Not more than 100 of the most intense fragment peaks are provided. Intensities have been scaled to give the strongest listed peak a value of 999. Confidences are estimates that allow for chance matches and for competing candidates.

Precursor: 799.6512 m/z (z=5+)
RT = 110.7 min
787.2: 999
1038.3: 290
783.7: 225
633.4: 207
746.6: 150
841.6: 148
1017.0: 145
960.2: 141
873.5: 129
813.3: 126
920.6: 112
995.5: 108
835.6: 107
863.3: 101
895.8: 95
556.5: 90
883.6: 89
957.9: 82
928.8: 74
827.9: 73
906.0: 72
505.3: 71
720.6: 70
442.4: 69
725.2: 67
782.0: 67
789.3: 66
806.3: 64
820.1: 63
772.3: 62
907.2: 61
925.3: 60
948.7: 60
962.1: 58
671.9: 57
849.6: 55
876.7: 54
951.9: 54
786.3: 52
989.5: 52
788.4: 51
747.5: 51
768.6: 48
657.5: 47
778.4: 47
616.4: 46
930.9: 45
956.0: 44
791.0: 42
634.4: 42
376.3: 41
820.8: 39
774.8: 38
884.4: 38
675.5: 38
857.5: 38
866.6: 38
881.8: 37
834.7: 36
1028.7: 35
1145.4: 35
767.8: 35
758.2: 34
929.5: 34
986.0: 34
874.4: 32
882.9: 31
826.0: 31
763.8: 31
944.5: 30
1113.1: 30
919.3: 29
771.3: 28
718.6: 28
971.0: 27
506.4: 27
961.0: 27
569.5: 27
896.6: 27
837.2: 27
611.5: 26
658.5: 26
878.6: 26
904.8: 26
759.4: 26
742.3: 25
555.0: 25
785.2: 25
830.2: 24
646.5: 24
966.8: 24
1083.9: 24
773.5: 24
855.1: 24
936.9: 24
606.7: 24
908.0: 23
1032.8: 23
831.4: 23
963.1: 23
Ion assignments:
- b25(3+), 1038.3
- y3, 633.4
- y4, 746.6
- b24(3+), 995.5
- b21(3+), 895.8
- b7(2+), 556.5
- y5, 883.6
- b23(3+), 957.9
- y2, 505.3
- y4+i, 747.5
- b5, 657.5
- y3+i, 634.4
- y1, 376.3
- y5+i, 884.4
- y2+i, 506.4
- b5+i, 658.5
Likeliest peptide: [+229.1629]-SPATAPK[+229.1629]PM[+15.9949]PPRPPLPNQQFGVSLQHLQEK[+229.1629], secure
Modifications: a TMT 6/10/11-plex tag on the N-terminus, a TMT 6/10/11-plex tag on K7, oxidation on M9 and a TMT 6/10/11-plex tag on K30
Elemental formula: C172[13C]12H296N45[15N]3O48S
Calculated monoisotopic mass: 3993.2231 Da
Bonds covered: 10 of 29
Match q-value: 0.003
Protein: Rho GTPase-activating protein 1 (ARHGAP1, Q07960)
Position in protein: 223-252

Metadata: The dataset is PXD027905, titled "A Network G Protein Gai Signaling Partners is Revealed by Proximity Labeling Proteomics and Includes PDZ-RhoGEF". Species sampled: Homo sapiens. Digestion of the proteins employed trypsin. Instrument: Orbitrap Fusion; fragmentation: CID. Fragment masses are of low resolution, good to about 0.5 m/z.